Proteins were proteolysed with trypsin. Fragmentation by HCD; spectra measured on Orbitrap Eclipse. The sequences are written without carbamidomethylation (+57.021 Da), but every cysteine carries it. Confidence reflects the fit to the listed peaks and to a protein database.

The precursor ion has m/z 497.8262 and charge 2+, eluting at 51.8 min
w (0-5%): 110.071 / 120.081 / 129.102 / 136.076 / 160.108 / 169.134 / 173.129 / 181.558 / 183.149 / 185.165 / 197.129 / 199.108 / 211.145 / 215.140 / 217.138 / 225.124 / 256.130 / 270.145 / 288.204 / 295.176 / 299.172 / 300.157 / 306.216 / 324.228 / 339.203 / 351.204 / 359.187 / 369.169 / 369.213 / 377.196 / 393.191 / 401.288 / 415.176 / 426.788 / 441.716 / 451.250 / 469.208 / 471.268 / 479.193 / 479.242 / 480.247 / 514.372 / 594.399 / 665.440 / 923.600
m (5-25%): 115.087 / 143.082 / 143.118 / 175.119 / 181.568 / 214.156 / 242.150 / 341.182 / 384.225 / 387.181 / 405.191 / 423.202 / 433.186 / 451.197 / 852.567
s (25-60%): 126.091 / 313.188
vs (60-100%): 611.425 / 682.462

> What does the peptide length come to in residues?
Its length is 9 residues.

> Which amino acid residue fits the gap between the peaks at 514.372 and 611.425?
The match is proline (P): gap 97.053, residue mass 97.053.

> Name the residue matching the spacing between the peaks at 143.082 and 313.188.
Observed difference: 170.106. Matching residue: lysine (K) with acetylation. Residue mass: 170.106.

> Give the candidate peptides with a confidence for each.
AAK(+42.01)APLLLR
Posterior probability: 99%

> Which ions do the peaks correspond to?
y5: 611.425
y6: 682.462
imm(K(ac)-NH3): 126.091
b3: 313.188
y7: 852.567
internal AK(+42.01): 242.150
y1: 175.119
internal AK(+42.01)-CO: 214.156
a2: 115.087
b2: 143.082
b4: 384.225
imm(K(ac)): 143.118
y5++: 306.216
y7++: 426.788
y3: 401.288
y5-NH3: 594.399
y4: 514.372
y2: 288.204
internal PLL: 324.228
internal PL: 211.145
y6-NH3: 665.440
b3-H2O: 295.176
y8: 923.600
internal PL-CO: 183.149
internal K(+42.01)AP: 339.203

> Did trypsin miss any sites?
Missed cleavages: none.

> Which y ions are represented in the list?
y1, y2, y3, y4, y5, y6, y7 and y8.